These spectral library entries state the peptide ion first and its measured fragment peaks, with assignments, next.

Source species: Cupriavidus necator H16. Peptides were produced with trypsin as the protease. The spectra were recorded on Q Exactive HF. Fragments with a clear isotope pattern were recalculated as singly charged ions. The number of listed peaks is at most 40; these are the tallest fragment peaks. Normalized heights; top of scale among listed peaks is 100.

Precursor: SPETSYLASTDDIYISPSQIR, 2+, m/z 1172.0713
```text
102.06		19.6 (imm E)
129.10		11.6
136.08		14.8 (imm Y)
157.10		28.2 (a2)
175.12		20.8 (y1)
183.76		11.7
185.09		34.1 (b2)
211.77		45.9
227.10		30.6 (int. PE)
238.12		23.0
256.13		28.9
296.13		19.1 (b3-H2O)
310.14		19.6 (int. PET-H2O)
314.13		19.3 (b3)
328.15		28.2 (int. PET)
355.20		22.9
397.17		22.7 (b4-H2O)
415.18		16.8 (b4)
420.23		15.4
438.24		46.1
484.21		13.7 (b5-H2O)
507.26		18.1
509.27		28.0
598.32		23.3
600.35		33.9 (y5)
647.27		17.9 (b6-H2O)
687.38		80.4 (y6)
760.33		14.9
963.53		24.9 (y8)
964.51		15.8
1076.62		21.2 (y9)
1077.59		13.7
1191.65		14.1 (y10)
1307.64		14.5
1407.68		15.9 (y12)
1408.74		18.2
1494.74		80.6 (y13)
1565.78		100.0 (y14)
1678.85		51.8 (y15)
1841.94		16.0 (y16)
```
Confidence: 99%